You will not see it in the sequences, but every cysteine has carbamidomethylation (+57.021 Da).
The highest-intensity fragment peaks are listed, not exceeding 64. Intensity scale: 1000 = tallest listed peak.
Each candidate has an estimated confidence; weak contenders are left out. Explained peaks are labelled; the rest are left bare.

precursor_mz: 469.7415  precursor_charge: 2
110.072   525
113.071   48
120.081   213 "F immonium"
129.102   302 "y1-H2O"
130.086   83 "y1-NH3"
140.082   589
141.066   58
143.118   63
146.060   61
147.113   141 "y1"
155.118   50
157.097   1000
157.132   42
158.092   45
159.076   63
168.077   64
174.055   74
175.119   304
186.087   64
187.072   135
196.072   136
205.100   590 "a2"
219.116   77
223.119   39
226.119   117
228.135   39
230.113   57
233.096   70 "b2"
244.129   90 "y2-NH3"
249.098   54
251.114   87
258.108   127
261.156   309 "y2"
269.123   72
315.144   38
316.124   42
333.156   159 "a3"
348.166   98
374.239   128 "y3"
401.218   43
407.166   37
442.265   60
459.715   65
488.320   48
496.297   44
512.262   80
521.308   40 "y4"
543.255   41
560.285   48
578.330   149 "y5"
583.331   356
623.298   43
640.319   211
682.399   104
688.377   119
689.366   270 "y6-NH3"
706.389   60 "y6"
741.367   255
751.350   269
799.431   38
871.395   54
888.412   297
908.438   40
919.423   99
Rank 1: TMQGFLNK, secure, 99%
Mods: none
Chemical formula: C41H67N11O12S
Theoretical neutral mass: 937.4691 Da
Bond coverage: 6 of 7
Measured neutral mass: 937.468 Da
Order not shown by the fragments: T1-M2

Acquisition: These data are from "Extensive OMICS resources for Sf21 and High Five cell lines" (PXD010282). The study's record names Spodoptera frugiperda and Trichoplusia ni. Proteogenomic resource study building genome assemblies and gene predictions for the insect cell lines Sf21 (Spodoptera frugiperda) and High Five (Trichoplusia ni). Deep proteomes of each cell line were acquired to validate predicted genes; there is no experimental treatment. Conditions of this sample: strain: Sf21; material: cells; extract: tryptic peptides, high pH reversed-phase prefractionated; method: MaxQuant Andromeda peak list, HCD FTMS. Protein digestion was performed with trypsin. The software merged each recognised isotope cluster into one peak at charge 1.